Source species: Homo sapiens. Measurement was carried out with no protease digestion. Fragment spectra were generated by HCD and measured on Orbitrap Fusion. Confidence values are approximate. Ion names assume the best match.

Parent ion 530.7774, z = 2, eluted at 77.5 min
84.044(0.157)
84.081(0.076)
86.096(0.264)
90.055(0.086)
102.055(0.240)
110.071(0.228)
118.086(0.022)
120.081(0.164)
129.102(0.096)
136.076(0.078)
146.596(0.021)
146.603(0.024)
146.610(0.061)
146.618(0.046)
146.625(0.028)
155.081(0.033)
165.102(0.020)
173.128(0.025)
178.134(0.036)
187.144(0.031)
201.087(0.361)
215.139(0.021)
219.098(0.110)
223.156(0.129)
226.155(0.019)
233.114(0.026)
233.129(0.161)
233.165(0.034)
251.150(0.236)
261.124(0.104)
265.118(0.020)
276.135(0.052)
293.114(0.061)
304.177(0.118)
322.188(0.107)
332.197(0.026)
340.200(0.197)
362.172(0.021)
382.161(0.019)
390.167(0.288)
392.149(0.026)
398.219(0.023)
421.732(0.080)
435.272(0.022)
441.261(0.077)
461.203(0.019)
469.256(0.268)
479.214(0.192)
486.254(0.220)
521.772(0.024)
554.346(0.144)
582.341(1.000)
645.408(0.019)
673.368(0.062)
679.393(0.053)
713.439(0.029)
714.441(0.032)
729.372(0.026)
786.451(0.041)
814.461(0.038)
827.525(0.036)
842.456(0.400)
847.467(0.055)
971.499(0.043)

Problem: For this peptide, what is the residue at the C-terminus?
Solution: Residue: alanine (A).

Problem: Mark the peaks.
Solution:
90.055 y1 +A
219.098 y2 +E
382.161 y3 +Y
479.214 y4 +P
251.150 b2 +HL
322.188 b3 +A
469.256 b4 +F
582.341 b5 +L
679.393 b6 +P
340.200 b6^2
842.456 b7 +Y
421.732 b7^2
971.499 b8 +E
486.254 b8^2
201.087 y2-H2O
461.203 y4-H2O
304.177 b3-H2O
223.156 a2
441.261 a4
554.346 a5
814.461 a7
521.772 parent-H2O^2
233.129 PY-CO internal
261.124 PY internal
265.118 YE-CO internal
293.114 YE internal
332.197 LAF internal
390.167 PYE internal
84.044 imm. E-H2O
86.096 imm. L/I
102.055 imm. E
110.071 imm. H
120.081 imm. F
136.076 imm. Y

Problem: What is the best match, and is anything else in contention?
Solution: HLAFLPYEA, probability 99%

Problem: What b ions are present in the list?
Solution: b2, b3, b4, b5, b6, b7 and b8.

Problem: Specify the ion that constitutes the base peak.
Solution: Peak at m/z 582.341, assigned b5: the first 5 residues (HLAFL), charge 1+.